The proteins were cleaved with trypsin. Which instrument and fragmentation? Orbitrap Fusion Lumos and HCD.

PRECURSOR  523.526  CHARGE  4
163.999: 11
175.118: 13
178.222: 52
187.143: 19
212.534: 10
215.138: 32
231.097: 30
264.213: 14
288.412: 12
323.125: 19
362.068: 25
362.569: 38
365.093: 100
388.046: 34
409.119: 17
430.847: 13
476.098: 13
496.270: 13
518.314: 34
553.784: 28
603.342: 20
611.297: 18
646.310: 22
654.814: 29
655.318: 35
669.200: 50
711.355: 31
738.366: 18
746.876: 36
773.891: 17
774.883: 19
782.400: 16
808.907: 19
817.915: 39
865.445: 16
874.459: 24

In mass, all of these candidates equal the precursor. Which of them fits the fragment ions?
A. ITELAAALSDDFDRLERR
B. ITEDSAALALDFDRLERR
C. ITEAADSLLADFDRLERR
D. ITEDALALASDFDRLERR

A

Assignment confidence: confident, 99%
Fragment ions:
| m/z | ion |
|---|---|
| 175.118 | y1 |
| 187.143 | a2 |
| 215.138 | b2 |
| 231.097 | internal-TE |
| 496.270 | y7^2 |
| 553.784 | y8^2 |
| 611.297 | y9^2 |
| 646.310 | y10-NH3^2 |
| 654.814 | y10^2 |
| 655.318 | y10^2 M+1 |
| 711.355 | y11^2 |
| 738.366 | y12-NH3^2 |
| 746.876 | y12^2 |
| 773.891 | y13-NH3^2 |
| 782.400 | y13^2 |
| 808.907 | y14-H2O^2 |
| 817.915 | y14^2 |
| 865.445 | y15-H2O^2 |
| 874.459 | y15^2 |